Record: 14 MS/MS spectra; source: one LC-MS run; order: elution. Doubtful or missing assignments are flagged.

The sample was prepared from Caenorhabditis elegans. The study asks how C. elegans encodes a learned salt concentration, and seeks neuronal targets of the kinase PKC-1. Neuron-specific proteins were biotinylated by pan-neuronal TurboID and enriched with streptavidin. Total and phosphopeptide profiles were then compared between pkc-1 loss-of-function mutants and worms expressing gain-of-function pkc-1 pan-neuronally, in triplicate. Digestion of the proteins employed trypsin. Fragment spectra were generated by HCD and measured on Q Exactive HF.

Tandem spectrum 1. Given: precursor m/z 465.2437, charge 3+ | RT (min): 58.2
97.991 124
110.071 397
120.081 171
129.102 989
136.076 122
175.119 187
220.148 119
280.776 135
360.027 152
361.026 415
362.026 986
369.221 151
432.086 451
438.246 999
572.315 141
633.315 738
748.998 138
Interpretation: KSTSDFRPAASAR
Assignment confidence: highly likely
Alternatives: n/a
Matched peaks:
m/z 120.081: imm(F)
m/z 175.119: y1
m/z 438.246: y8(2+)
m/z 572.315: y6
m/z 633.315: y12(2+)

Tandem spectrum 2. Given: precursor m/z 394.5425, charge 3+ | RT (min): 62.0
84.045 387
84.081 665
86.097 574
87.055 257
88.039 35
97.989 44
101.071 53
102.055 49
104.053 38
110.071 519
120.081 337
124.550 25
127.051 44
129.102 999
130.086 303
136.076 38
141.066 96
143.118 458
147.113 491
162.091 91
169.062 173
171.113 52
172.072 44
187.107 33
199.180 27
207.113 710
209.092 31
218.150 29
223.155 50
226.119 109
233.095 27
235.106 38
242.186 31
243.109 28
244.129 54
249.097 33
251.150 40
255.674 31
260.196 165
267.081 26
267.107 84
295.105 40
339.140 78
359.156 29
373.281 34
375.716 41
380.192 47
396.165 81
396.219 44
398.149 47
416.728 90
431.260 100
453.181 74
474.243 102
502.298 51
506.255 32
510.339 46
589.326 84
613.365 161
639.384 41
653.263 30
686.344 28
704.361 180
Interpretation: no peptide assigned

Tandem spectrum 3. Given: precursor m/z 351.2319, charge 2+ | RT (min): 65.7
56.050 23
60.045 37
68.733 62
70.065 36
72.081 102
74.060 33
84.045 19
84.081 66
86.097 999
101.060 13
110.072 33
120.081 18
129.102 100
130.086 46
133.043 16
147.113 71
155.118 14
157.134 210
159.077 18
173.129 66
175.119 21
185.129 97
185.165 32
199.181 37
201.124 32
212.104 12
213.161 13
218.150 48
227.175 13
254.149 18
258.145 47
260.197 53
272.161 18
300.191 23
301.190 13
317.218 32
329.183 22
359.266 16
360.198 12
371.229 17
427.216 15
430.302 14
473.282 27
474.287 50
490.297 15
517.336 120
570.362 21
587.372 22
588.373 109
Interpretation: no reliable match

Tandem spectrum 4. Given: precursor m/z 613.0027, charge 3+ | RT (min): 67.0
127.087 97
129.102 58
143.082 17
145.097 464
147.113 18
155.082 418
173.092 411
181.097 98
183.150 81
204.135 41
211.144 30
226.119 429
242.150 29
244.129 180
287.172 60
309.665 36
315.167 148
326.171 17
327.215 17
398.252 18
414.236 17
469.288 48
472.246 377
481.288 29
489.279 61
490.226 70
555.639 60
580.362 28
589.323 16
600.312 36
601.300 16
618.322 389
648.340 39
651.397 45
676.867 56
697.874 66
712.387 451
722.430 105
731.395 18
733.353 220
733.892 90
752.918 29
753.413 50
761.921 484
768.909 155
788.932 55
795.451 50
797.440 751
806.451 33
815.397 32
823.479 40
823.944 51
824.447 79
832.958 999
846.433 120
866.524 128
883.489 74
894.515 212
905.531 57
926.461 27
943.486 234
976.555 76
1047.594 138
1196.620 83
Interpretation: unknown

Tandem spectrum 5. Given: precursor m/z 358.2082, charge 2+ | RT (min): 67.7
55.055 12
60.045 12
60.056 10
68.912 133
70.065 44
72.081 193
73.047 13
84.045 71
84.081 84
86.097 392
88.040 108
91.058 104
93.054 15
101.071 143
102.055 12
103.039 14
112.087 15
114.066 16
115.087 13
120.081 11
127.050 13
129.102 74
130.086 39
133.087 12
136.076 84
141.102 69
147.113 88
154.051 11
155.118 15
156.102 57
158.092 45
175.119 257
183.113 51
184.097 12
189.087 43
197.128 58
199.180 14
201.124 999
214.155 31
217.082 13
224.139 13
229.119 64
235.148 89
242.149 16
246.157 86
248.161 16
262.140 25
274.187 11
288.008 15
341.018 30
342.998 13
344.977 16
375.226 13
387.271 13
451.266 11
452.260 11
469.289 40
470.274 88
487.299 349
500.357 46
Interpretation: no peptide assigned

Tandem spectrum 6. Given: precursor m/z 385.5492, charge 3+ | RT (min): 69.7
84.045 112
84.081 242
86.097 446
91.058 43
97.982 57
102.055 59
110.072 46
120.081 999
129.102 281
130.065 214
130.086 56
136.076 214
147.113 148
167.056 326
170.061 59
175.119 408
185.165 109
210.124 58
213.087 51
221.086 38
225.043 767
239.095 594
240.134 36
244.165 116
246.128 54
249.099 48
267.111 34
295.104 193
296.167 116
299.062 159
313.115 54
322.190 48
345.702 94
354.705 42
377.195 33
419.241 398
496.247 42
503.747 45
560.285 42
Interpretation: EHKEIVPFR
Assignment confidence: less likely
Alternatives: n/a
Matched peaks:
m/z 84.045: imm(E-H2O)
m/z 84.081: imm(K-NH3)
m/z 86.097: imm(L/I)
m/z 102.055: a1
m/z 110.072: imm(H)
m/z 120.081: imm(F)
m/z 175.119: y1
m/z 210.124: y3(2+)
m/z 249.099: b2-H2O
m/z 267.111: b2
m/z 322.190: y2
m/z 377.195: b3-H2O
m/z 419.241: y3

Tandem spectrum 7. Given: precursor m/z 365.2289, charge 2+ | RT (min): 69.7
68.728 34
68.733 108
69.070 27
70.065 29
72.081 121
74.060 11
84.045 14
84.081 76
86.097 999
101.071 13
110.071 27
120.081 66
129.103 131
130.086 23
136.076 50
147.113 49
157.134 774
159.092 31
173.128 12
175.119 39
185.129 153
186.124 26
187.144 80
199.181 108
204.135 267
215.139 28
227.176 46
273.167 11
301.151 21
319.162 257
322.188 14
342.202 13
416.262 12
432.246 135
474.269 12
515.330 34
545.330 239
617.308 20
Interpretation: AIIIDGK
Assignment confidence: highly likely
Alternatives: n/a
Matched peaks:
m/z 84.081: imm(K-NH3)
m/z 86.097: imm(L/I)
m/z 129.103: y1-H2O
m/z 130.086: y1-NH3
m/z 147.113: y1
m/z 157.134: a2
m/z 185.129: b2
m/z 186.124: y2-H2O
m/z 199.181: int. II-CO
m/z 204.135: y2
m/z 227.176: int. II
m/z 273.167: y5(2+)
m/z 301.151: y3-H2O
m/z 319.162: y3
m/z 342.202: int. IID
m/z 432.246: y4
m/z 545.330: y5

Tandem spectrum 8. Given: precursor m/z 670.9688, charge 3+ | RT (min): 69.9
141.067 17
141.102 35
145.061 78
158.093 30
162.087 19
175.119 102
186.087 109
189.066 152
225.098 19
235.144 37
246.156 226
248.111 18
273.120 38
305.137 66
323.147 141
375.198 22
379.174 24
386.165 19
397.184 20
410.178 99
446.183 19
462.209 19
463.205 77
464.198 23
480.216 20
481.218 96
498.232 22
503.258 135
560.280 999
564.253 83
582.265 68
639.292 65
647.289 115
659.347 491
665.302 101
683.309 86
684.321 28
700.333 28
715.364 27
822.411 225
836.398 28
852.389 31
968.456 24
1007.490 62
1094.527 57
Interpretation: unassigned

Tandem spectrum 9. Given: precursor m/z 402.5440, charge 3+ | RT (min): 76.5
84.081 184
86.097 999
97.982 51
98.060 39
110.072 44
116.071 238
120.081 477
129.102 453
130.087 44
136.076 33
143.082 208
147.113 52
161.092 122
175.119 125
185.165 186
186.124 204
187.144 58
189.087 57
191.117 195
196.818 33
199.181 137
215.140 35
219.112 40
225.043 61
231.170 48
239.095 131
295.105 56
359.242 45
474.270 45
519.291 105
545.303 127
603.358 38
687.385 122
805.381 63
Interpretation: not identified

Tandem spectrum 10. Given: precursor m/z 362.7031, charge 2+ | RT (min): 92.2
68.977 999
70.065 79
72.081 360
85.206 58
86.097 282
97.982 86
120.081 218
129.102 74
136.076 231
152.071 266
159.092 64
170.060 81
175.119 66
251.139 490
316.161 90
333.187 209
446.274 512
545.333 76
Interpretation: no reliable match

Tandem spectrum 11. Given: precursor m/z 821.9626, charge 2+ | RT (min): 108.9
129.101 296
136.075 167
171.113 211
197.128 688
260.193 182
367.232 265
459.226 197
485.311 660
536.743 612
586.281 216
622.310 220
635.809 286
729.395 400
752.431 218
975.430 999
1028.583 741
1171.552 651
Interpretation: no confident match

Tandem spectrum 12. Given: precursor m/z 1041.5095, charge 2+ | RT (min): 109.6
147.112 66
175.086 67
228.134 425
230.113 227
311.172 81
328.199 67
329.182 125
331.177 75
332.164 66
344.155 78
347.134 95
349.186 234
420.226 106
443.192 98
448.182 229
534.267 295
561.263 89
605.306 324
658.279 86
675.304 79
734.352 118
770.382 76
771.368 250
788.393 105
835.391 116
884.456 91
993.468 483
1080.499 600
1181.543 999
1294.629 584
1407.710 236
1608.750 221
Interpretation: no reliable match

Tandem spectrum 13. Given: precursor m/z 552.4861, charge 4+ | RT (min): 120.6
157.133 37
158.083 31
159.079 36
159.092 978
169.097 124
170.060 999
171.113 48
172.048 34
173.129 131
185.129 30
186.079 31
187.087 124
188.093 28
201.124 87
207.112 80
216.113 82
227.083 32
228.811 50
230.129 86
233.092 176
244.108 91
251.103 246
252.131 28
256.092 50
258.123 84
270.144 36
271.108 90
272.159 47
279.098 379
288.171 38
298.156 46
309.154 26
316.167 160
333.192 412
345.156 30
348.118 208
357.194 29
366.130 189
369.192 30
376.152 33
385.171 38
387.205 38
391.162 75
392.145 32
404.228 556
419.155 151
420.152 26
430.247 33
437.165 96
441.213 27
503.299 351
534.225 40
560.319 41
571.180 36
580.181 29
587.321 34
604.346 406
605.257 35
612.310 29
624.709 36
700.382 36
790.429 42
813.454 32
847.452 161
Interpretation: no peptide assigned

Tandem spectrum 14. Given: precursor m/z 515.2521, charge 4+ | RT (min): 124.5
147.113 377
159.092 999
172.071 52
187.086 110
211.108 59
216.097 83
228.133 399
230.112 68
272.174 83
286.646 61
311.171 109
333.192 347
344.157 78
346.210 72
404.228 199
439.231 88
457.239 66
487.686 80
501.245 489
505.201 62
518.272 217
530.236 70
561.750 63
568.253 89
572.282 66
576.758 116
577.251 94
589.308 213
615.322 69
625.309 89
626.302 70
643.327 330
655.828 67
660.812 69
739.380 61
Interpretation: unidentified